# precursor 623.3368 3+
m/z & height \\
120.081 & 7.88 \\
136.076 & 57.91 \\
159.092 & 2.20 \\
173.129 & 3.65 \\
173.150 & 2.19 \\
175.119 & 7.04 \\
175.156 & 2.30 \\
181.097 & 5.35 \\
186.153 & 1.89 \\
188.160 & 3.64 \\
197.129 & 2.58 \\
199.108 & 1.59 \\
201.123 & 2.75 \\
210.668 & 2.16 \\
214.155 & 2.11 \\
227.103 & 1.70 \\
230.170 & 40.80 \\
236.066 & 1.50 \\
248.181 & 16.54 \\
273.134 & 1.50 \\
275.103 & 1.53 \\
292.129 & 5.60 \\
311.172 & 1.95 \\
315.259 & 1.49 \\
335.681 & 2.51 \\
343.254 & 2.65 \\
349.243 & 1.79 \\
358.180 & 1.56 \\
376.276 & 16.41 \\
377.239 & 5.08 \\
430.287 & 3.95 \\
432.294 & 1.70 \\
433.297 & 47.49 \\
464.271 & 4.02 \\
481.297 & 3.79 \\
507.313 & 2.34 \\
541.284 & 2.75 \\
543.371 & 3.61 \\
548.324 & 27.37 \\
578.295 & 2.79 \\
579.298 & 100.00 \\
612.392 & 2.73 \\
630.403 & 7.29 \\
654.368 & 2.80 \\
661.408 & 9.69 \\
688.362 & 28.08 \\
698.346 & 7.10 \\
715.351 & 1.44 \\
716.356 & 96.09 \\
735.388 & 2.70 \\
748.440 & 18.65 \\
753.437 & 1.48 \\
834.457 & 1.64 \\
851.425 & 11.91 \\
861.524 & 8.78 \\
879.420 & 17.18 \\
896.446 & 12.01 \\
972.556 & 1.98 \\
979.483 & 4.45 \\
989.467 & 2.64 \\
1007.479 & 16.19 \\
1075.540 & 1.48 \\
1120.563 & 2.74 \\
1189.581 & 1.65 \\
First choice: (+229.16)-FSDHYQLSIDGK(+229.16)
Confidence in the match: 0.99
PTMs: a TMT 6/10/11-plex tag on the N-terminus and a TMT 6/10/11-plex tag on K12
Share of listed intensity explained: 82%
Neutral mass: 1866.989 Da
What each peak is:
ion	m/z
immonium F	120.081
immonium Y	136.076
LS-CO internal	173.129
LS internal	201.123
intact tag	230.170
YQ internal	292.129
a1+	349.243
y1+	376.276
b1+	377.239
y2+	433.297
b2+	464.271
y3+	548.324
b3+	579.298
y4+	661.408
a4+	688.362
b4-H2O+	698.346
b4+	716.356
y5+	748.440
a5+	851.425
y6+	861.524
b5+	879.420
y7-NH3+	972.556
a6+	979.483
b6-H2O+	989.467
b6+	1007.479
b7+	1120.563
b8-H2O+	1189.581

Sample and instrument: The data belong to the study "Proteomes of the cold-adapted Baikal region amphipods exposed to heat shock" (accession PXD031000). The sample: organism: Eulimnogammarus verrucosus; material: whole body; mixed conditions: heat shock (24.6 °C, 24 h), control 6 °C before and after exposition, pooled reference. The protease used was trypsin. Mass spectrometer: Q Exactive. Multiply charged fragments may be listed at their singly charged m/z, since the data were charge-deconvoluted.